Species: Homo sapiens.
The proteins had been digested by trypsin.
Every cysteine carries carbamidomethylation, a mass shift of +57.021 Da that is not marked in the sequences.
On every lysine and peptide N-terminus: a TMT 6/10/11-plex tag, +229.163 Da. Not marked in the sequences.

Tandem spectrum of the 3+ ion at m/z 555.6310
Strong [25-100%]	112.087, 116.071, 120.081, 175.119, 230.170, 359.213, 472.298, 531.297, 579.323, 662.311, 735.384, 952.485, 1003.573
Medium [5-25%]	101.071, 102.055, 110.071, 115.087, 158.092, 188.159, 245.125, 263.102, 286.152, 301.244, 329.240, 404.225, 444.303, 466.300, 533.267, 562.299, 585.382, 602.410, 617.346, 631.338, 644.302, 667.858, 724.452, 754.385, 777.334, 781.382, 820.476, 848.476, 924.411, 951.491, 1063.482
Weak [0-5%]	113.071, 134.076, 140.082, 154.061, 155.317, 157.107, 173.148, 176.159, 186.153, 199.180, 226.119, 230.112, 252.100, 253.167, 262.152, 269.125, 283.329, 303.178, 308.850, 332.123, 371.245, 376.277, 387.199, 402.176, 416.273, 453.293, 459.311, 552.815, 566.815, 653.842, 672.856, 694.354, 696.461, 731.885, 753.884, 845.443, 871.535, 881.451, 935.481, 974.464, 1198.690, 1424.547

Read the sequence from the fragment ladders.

Precursor record: m/z 555.6310 | charge 3+ | neutral mass 1663.871 Da.

y ladder (C-terminus first), start = water + proton (19.018):
y1 175.119: +156.101 = R
y2 303.178: +128.059 = Q
y3 404.225: +101.047 = T
y4 533.267: +129.042 = E
y5 662.311: +129.044 = E
y6 777.334: +115.023 = D
y7 924.411: +147.077 = F
From the end of the y ladder to the whole peptide (MH+): 740.47 = a gap (residues unknown)

For the b series, read from the N-terminus and start from a proton (1.007):
b1 359.213: +358.206 = E with the terminal +229.16
b2 472.298: +113.085 = L/I
b3 585.382: +113.084 = L/I
b 1003.573: +418.191 = a gap (residues unknown)

Between the cleavages of b 585.382 and y 924.411, by the precursor mass: 156.09 = R

matched_peptide = ELIRFDEETQR; calculated_mass = 1663.873 Da. Telling L from I takes more than these masses.

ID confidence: secure
Peaks accounted for: 101.07 -> immonium Q; 102.06 -> immonium E; 112.09 -> immonium R-NH3; 120.08 -> immonium F; 157.11 -> y1-H2O+; 158.09 -> y1-NH3+; 175.12 -> y1+; 230.11 -> internal TQ; 230.17 -> intact tag; 263.10 -> internal FD; 286.15 -> y2-NH3+; 303.18 -> y2+; 359.21 -> b1+; 371.25 -> b4++; 387.20 -> y3-NH3+; 404.23 -> y3+; 444.30 -> a2+; 472.30 -> b2+; 533.27 -> y4+; 566.82 -> b7++; 585.38 -> b3+; 631.34 -> b8++; 644.30 -> y5-H2O+; 653.84 -> y10++; 662.31 -> y5+; 672.86 -> b9-H2O++; 724.45 -> b4-NH3+; 777.33 -> y6+; 924.41 -> y7+; 1003.57 -> b6+; 1063.48 -> y8-NH3+